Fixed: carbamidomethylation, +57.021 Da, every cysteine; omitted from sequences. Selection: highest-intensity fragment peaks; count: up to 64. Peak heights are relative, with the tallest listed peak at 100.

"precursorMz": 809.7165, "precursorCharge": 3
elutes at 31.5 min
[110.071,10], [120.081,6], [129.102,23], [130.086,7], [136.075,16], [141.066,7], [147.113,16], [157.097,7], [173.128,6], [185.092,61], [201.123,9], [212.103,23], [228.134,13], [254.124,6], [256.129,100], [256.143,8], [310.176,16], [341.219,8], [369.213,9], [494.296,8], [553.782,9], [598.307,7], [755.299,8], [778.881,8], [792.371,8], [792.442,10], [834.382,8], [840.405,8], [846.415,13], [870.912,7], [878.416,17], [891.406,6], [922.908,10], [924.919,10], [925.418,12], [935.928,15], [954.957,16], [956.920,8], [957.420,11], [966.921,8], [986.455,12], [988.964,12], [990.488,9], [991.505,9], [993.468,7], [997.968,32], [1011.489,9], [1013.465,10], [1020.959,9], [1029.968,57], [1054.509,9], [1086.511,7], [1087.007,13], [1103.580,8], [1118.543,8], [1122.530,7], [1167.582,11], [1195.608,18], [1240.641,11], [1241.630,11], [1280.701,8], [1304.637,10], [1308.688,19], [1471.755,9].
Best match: (+26)-TGAISTDAENHHLM(ox)DNLRFDK, probability 85% / something else, probability 15%
Modifications: an acetaldehyde adduct on the N-terminus and oxidation on M14; Theoretical neutral mass: 2426.1285 Da; Error: -0.3 ppm; Explained intensity: 59%; Bond coverage: 9 of 20; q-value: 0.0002
Labelled peaks:
mz,ion
110.071,imm(H)
120.081,imm(F)
129.102,y1-H2O
130.086,y1-NH3
147.113,y1
157.097,a2
173.128,internal IS-CO
185.092,b2
201.123,internal IS
228.134,a3
256.129,b3
341.219,a4
369.213,b4
792.442,y6
834.382,y13-NH3++
846.415,y14-CH4SO++
878.416,y14++
922.908,b17-H2O++
935.928,y15++
997.968,y17-CH4SO++
1020.959,y17-H2O++
1029.968,y17++
1054.509,y18-CH4SO++
1086.511,y18++
1087.007,y18++ 13C
1103.580,y9-CH4SO
1167.582,y9
1240.641,y10-CH4SO
1304.637,y10

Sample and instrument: The sample material stems from Prevotella intermedia ATCC 25611 = DSM 20706. Sample conditions: strain: ATCC 25611; medium: brain-heart infusion and tryptic soy broth with hemin, vitamin K and cysteine; time: 24 h growth. The peptides result from digestion with trypsin. MS/MS acquired on Orbitrap Fusion Lumos.